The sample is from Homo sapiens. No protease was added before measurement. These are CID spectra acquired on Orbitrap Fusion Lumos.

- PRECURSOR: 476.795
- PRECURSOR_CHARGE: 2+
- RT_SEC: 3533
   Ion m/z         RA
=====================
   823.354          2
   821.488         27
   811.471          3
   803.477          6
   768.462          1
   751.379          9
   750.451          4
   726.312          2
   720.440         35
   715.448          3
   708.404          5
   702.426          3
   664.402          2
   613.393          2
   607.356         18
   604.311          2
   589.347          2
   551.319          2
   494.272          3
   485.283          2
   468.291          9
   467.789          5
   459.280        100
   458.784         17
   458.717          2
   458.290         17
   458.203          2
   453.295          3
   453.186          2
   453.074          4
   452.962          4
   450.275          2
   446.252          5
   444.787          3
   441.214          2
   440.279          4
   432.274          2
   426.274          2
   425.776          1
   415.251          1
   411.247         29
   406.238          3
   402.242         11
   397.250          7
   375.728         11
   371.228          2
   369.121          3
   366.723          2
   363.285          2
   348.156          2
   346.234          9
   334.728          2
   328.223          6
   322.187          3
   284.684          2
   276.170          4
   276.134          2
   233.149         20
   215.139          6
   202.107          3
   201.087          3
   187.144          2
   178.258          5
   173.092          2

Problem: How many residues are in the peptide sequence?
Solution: 9 residues.

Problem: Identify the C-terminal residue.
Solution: L/I (leucine or isoleucine).

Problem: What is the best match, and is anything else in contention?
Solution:
- AIHTAILTL | 99%

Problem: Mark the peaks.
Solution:
173.092  TA internal
215.139  y(2)-H2O
233.149  y(2)
322.187  b(3)
328.223  y(3)-H2O
346.234  y(3)
375.728  y(7)-H2O^2+
402.242  b(8)-H2O^2+
411.247  b(8)^2+
432.274  y(8)-H2O^2+
467.789  parent-H2O^2+
494.272  b(5)
589.347  b(6)-H2O
607.356  b(6)
613.393  y(6)-H2O
702.426  b(7)-H2O
720.440  b(7)
750.451  y(7)-H2O
768.462  y(7)
803.477  b(8)-H2O
821.488  b(8)
Likely also present: AAFLKAIGY (2+, m/z 477.28): y(5) 551.319, y(6) 664.402, b(7) 715.448, y(7) 811.471